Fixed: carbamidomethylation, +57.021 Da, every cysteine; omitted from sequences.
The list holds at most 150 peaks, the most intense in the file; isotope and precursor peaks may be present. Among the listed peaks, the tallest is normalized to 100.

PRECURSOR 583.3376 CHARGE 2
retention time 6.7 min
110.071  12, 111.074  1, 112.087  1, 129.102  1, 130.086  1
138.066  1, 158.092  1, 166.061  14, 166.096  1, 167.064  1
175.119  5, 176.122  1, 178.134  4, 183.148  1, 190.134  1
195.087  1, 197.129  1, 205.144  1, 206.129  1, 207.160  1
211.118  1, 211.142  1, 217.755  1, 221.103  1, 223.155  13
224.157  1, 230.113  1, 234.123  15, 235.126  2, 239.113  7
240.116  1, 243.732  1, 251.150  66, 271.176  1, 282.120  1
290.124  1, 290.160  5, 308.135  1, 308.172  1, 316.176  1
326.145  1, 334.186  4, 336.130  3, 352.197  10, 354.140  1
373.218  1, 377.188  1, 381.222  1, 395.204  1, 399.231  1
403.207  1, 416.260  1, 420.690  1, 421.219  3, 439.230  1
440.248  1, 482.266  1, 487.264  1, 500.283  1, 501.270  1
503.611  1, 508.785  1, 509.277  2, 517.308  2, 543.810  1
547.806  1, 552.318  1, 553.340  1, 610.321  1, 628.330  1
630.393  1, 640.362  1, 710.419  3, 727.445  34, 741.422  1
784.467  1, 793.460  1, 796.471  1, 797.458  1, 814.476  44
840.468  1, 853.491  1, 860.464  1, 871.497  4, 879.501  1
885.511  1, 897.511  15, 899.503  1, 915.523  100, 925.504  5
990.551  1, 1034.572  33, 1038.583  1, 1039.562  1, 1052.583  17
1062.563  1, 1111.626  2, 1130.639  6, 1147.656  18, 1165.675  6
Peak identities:
y8: 915.523
b2: 251.150
y7: 814.476
y6: 727.445
y9-H2O: 1034.572
y9: 1052.583
y8-H2O: 897.511
a2: 223.155
imm. H: 110.071
b3: 352.197
int. HT: 239.113
precursor: 1165.675
y1: 175.119
b3-H2O: 334.186
y6-NH3: 710.419
b4-H2O: 421.219
y4: 517.308
y7-H2O: 796.471
y5: 630.393
y7-NH3: 797.458
int. HTS-H2O: 308.135
b4: 439.230
y3-NH3: 399.231
y2-NH3: 271.176
int. PLTQ: 440.248
y3: 416.260
y4-NH3: 500.283
a2 M+1: 224.157
int. HTS: 326.145
int. HT M+1: 240.116
int. HT-CO: 211.118
b8-H2O: 860.464
int. HT-H2O: 221.103
int. TQ: 230.113
int. PL: 211.142
y1-NH3: 158.092
y1 M+1: 176.122
imm. H M+1: 111.074
int. PL-CO: 183.148
imm. R-NH3: 112.087
Match: LHTSPLTQIR
Probability correct: 0.99
Could also be: none close
Modified residues: none | Mass error: -0.7 ppm | Intensity explained: 78% | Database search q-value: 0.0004 | Precursor neutral mass: 1164.661 Da | Order taken from the database: Q8-I9

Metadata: Peptides were produced with trypsin as the protease. Acquired on Orbitrap Fusion Lumos.